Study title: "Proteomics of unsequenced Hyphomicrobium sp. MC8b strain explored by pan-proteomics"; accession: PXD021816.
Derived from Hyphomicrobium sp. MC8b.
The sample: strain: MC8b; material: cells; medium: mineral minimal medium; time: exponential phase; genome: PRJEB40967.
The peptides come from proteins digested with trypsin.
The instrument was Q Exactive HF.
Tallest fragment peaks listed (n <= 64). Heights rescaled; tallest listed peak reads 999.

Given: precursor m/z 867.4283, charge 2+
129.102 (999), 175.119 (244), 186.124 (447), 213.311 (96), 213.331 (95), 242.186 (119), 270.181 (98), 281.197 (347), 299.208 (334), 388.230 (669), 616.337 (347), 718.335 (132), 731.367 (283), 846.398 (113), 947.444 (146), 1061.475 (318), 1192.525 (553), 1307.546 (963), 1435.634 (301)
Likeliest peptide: GKLKDMNTDDLDAAAR
Confidence: 50%
Other candidates: GKLKDMNTDDIDAAAR (confidence 50%)
Peak assignments for the leading candidate: {"y1": 175.119, "b2": 186.124, "int. KL": 242.186, "b3-H2O": 281.197, "b3": 299.208, "y4": 388.230, "y6": 616.337, "y13++": 718.335, "y7": 731.367, "y8": 846.398, "y9": 947.444, "y10": 1061.475, "y11": 1192.525, "y12": 1307.546, "y13": 1435.634}